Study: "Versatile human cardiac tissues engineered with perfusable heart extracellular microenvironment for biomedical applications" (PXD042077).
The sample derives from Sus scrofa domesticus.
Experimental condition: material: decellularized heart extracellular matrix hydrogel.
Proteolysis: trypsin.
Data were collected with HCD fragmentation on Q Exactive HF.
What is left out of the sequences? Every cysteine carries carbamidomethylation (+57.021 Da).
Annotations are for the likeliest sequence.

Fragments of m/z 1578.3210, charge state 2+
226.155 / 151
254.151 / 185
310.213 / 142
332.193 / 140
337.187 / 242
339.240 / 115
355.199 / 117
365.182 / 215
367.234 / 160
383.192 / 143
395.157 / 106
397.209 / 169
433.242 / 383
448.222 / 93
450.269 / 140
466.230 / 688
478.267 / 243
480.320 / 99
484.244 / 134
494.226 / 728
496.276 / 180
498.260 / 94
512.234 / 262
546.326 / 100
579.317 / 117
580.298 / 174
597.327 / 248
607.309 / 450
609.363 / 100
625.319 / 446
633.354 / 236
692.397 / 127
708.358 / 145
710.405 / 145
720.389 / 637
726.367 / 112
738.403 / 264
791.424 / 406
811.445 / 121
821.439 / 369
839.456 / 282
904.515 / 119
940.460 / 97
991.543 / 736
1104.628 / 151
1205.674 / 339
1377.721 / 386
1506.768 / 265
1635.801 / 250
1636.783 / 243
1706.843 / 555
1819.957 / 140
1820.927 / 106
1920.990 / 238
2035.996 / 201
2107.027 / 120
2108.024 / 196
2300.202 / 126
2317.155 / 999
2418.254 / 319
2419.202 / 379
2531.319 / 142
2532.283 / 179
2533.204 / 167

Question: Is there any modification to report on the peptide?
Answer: Nope.

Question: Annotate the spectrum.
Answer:
332.193: y3 +NAK
433.242: y4 +T
546.326: y5 +I
633.354: y6 +S
720.389: y7 +S
791.424: y8 +A
904.515: y9 +L
991.543: y10 +S
1104.628: y11 +I
1205.674: y12 +T
1377.721: y14 +GD
1506.768: y15 +E
1635.801: y16 +E
1706.843: y17 +A
1819.957: y18 +I
1920.990: y19 +T
2035.996: y20 +D
2107.027: y21 +A
2317.155: y23 +PL
2418.254: y24 +T
2531.319: y25 +L
512.234: b5
625.319: b6 +I
738.403: b7 +L
839.456: b8 +T
395.157: b4-H2O
494.226: b5-H2O
607.309: b6-H2O
821.439: b8-H2O
484.244: a5
597.327: a6
710.405: a7
254.151: int GPV
310.213: int PVI
367.234: int GPVI
383.192: int EGPV
397.209: int PLAD
498.260: int PLADT
2108.024: y21 iso1

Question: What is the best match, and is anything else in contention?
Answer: {"EEGPVILTPLADTIAEEGDTISLASSITNAK": "99%"}